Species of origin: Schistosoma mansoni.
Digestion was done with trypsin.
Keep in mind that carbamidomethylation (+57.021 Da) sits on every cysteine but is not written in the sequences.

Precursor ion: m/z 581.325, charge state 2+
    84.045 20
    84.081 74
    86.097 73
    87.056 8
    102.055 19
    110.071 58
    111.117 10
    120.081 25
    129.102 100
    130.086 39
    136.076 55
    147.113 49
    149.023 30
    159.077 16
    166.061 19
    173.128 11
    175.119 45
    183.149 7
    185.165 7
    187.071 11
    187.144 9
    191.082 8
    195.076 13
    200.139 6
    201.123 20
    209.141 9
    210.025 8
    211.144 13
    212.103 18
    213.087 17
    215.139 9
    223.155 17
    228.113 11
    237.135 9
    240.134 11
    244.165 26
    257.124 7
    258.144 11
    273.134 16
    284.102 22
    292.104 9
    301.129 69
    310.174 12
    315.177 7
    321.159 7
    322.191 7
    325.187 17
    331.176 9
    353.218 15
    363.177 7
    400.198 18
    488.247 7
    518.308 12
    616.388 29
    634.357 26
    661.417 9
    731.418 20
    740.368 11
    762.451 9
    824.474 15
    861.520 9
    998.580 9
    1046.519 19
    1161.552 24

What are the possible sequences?
- YHVKPNLYK [confident, 99%]

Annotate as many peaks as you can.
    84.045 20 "unassigned"
    84.081 74 "K-NH3 immonium"
    86.097 73 "L/I immonium"
    87.056 8 "N immonium"
    102.055 19 "unassigned"
    110.071 58 "H immonium"
    111.117 10 "unassigned"
    120.081 25 "unassigned"
    129.102 100 "y1-H2O"
    130.086 39 "y1-NH3"
    136.076 55 "Y immonium"
    147.113 49 "y1"
    149.023 30 "unassigned"
    159.077 16 "unassigned"
    166.061 19 "unassigned"
    173.128 11 "unassigned"
    175.119 45 "unassigned"
    183.149 7 "unassigned"
    185.165 7 "unassigned"
    187.071 11 "unassigned"
    187.144 9 "unassigned"
    191.082 8 "unassigned"
    195.076 13 "unassigned"
    200.139 6 "unassigned"
    201.123 20 "unassigned"
    209.141 9 "unassigned"
    210.025 8 "unassigned"
    211.144 13 "unassigned"
    212.103 18 "unassigned"
    213.087 17 "unassigned"
    215.139 9 "unassigned"
    223.155 17 "unassigned"
    228.113 11 "unassigned"
    237.135 9 "unassigned"
    240.134 11 "unassigned"
    244.165 26 "unassigned"
    257.124 7 "unassigned"
    258.144 11 "unassigned"
    273.134 16 "a2"
    284.102 22 "unassigned"
    292.104 9 "unassigned"
    301.129 69 "b2"
    310.174 12 "y2"
    315.177 7 "unassigned"
    321.159 7 "unassigned"
    322.191 7 "unassigned"
    325.187 17 "int(PNL)"
    331.176 9 "unassigned"
    353.218 15 "unassigned"
    363.177 7 "unassigned"
    400.198 18 "b3"
    488.247 7 "int(PNLY)"
    518.308 12 "unassigned"
    616.388 29 "unassigned"
    634.357 26 "y5"
    661.417 9 "unassigned"
    731.418 20 "unassigned"
    740.368 11 "unassigned"
    762.451 9 "y6"
    824.474 15 "unassigned"
    861.520 9 "y7"
    998.580 9 "y8"
    1046.519 19 "unassigned"
    1161.552 24 "unassigned"

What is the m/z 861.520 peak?
Peak m/z 861.520 -> y7: the last 7 residues (VKPNLYK), charge 1+.

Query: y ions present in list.
y1, y2, y5, y6, y7 and y8.